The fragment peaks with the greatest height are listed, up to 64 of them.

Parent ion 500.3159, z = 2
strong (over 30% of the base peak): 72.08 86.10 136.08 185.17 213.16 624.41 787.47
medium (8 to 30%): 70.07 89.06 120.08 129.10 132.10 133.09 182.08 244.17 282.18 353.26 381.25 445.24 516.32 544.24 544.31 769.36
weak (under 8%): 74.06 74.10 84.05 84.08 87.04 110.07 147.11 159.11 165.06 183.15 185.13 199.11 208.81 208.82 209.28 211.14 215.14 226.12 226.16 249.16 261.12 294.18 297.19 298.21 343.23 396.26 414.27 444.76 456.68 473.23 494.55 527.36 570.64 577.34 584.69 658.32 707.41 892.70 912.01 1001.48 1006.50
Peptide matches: {"VIYPLAVPK": "very high"}
Chemical formula: C50H82N10O11 | Precursor error: +0.8 ppm | Matched intensity: 74% | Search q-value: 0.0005 | Protein: Zinc finger MYND domain-containing protein 12 (ZMYND12, Q9H0C1) | Organism: Homo sapiens | Neutral mass: 998.617 Da
Annotation:
185.17  a2
86.10  immonium L/I
624.41  y6
787.47  y7
72.08  immonium V
136.08  immonium Y
213.16  b2
244.17  y2
70.07  immonium P
381.25  int. PLAV
282.18  int. PLA
445.24  int. YPLA
129.10  y1-H2O
183.15  int. PL-CO
84.08  immonium K-NH3
211.14  int. PL
527.36  y5
414.27  y4
185.13  int. LA
147.11  y1
226.16  y2-H2O
343.23  y3
396.26  y4-H2O
261.12  int. YP

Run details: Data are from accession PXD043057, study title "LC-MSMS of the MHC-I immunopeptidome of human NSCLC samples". The sample was sourced from Homo sapiens. Conditions of this sample: material: lung tumor tissue; clinical group: non-small cell lung carcinoma; extract: MHC class I immunoprecipitation (W6/32), eluted peptides. No protease digestion was performed before the peptides were measured. The instrument was orbitrap.